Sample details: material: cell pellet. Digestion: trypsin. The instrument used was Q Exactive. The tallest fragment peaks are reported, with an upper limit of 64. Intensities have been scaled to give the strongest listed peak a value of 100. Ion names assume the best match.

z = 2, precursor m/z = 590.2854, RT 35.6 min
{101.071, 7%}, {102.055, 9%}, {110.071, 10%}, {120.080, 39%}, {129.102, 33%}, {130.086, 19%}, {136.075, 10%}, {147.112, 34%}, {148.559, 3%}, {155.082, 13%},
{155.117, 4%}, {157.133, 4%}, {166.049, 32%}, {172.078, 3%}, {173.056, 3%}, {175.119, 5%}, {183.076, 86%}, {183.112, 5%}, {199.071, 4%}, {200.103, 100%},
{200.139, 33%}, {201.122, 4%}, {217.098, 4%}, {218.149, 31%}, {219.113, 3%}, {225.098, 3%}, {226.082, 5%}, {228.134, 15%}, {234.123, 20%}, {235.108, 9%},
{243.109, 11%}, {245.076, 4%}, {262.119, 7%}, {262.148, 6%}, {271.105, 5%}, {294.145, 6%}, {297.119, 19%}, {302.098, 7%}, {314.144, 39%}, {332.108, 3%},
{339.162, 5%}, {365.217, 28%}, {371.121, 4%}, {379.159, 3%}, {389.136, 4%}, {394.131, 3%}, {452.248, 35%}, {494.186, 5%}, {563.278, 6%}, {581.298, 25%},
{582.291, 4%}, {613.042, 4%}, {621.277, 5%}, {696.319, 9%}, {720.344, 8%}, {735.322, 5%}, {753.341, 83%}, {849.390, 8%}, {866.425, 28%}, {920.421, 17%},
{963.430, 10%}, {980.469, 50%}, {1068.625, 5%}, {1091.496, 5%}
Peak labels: 147.112 y1 | 218.149 y2 | 365.217 y3 | 452.248 y4 | 581.298 y5 | 696.319 y6 | 753.341 y7 | 866.425 y8 | 980.469 y9 | 200.103 b2 | 314.144 b3 | 129.102 y1-H2O | 130.086 y1-NH3 | 200.139 y2-H2O | 201.122 y2-NH3 | 563.278 y5-H2O | 735.322 y7-H2O | 849.390 y8-NH3 | 963.430 y9-NH3 | 1091.496 y10-NH3 | 183.076 b2-NH3 | 297.119 b3-NH3 | 173.056 internal GD | 217.098 internal SF-H2O | 219.113 internal FA | 228.134 internal NL | 235.108 internal SF | 243.109 internal QN | 245.076 internal DE | 302.098 internal GDE | 332.108 internal DES | 101.071 imm(Q) | 102.055 imm(E) | 120.080 imm(F)
Peptide: AQNLGDESFAK
Match confidence: 99%
PTMs: none
Formula: C50H78N14O19
Monoisotopic mass: 1178.5568 Da
Error: -0.4 ppm
Share of listed intensity explained: 79%
Precursor neutral mass: 1178.556 Da
Order not fixed by the main ion series: A1-Q2